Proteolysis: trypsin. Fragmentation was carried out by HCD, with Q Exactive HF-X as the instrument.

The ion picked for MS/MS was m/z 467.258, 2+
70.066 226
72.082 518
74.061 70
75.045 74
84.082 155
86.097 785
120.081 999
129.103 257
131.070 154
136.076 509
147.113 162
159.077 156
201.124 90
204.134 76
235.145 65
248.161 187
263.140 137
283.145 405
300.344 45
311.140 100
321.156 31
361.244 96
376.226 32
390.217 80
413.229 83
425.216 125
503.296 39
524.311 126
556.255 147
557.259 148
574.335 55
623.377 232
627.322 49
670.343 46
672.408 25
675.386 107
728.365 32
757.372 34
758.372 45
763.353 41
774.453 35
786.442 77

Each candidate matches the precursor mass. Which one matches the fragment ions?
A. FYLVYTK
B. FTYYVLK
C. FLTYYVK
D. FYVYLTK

Answer: D
The number of matched b and y ions is 5 for A, 2 for B, 2 for C and 7 for D.

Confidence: 99%
Peak identities:
m/z 147.113: y1 +K
m/z 248.161: y2 +T
m/z 361.244: y3 +L
m/z 524.311: y4 +Y
m/z 623.377: y5 +V
m/z 786.442: y6 +Y
m/z 311.140: b2 +FY
m/z 129.103: y1-H2O
m/z 283.145: a2
m/z 235.145: internal-YV-CO
m/z 263.140: internal-YV
m/z 376.226: internal-VYL
m/z 72.082: imm V
m/z 74.061: imm T
m/z 84.082: imm K-NH3
m/z 86.097: imm L/I
m/z 120.081: imm F
m/z 136.076: imm Y